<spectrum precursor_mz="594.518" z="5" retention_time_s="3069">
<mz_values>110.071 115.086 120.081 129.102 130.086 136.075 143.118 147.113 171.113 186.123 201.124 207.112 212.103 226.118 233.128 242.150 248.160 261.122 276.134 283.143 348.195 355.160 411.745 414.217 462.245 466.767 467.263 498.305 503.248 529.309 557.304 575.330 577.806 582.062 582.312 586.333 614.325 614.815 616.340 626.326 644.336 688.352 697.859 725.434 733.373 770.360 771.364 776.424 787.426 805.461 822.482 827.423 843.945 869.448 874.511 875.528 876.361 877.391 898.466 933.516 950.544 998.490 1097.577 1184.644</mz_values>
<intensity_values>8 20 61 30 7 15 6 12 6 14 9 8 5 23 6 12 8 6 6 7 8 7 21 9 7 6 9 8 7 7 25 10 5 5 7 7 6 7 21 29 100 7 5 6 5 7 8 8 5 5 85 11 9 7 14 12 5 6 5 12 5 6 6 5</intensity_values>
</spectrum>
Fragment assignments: 110.071 immonium H, 120.081 immonium F, 129.102 y1-H2O, 130.086 y1-NH3, 136.075 immonium Y, 147.113 y1, 186.123 internal GK, 201.124 internal LS, 212.103 internal PN, 226.118 internal PQ, 233.128 internal PY-CO, 248.160 y2, 261.122 internal PY, 276.134 internal FQ, 355.160 internal PQE, 411.745 y7^2, 462.245 internal PNLH, 466.767 y8-H2O^2, 467.263 y8-NH3^2, 498.305 y4, 503.248 internal PYLE, 529.309 a5, 557.304 b5, 575.330 internal PNLHI, 616.340 a6, 626.326 b6-H2O, 644.336 b6, 725.434 y6, 805.461 y7-NH3, 822.482 y7, 843.945 y14^2, 869.448 b8, 933.516 y8-NH3, 950.544 y8, 998.490 b9, 1184.644 y10
Leading candidate: ERLSASPQEVGKPYLESFQPNLHITK - very high
Mods: none; Molecular formula: C133H210N36O41; Calculated monoisotopic mass: 2967.5454 Da; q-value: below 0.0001; From protein: Reticulon-4 (Rtn4, Q99P72); Position in protein: 763-788; Species: Mus musculus; Measured neutral mass: 2967.554 Da

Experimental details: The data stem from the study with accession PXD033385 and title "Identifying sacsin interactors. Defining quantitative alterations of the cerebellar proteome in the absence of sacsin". Species in the dataset: Homo sapiens and Mus musculus. Sample conditions: strain: C57BL/6; material: cerebellum; genotype: wild type; extract: whole tissue lysate (8 M urea); method: Orbitrap Exploris 480. Peptides were produced with trypsin as the protease. Acquired with HCD fragmentation.